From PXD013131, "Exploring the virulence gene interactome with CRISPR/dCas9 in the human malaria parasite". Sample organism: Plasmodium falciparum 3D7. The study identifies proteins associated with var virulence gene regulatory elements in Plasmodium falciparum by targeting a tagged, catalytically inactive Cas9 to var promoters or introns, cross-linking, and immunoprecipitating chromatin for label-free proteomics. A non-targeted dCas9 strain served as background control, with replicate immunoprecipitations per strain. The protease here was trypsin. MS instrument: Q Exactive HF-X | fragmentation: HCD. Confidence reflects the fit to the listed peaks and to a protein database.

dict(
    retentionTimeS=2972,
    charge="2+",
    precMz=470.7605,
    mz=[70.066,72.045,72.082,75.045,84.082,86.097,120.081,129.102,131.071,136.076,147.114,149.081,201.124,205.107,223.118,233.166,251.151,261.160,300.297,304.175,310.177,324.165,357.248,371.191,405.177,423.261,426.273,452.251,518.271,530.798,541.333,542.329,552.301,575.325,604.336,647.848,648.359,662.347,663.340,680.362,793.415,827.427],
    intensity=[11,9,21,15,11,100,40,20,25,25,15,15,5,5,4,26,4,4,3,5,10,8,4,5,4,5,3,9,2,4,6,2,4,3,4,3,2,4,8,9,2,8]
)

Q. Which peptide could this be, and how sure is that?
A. {"LFQELYK": "99%"}

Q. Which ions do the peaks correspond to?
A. 86.097: Imm-L/I | 120.081: Imm-F | 233.166: a2 | 136.076: Imm-Y | 129.102: y1-H2O | 147.114: y1 | 84.082: Imm-K-NH3 | 310.177: y2 | 680.362: y5 | 827.427: y6 | 663.340: y5-NH3 | 371.191: int. QEL | 423.261: y3 | 552.301: y4 | 405.177: int. FQE | 261.160: b2 | 662.347: y5-H2O

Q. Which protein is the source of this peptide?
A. ATP-dependent RNA helicase DDX60, putative (PF3D7_0903400, Q8I3B4), residues 1633 to 1639.

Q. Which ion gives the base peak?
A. The annotation at m/z 86.097 is Imm-L/I, which stands for the immonium ion of leucine or isoleucine.

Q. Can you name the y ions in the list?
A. y1, y2, y3, y4, y5 and y6.

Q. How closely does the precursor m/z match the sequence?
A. m/z (calc) = 470.7606; error = -0.1 ppm.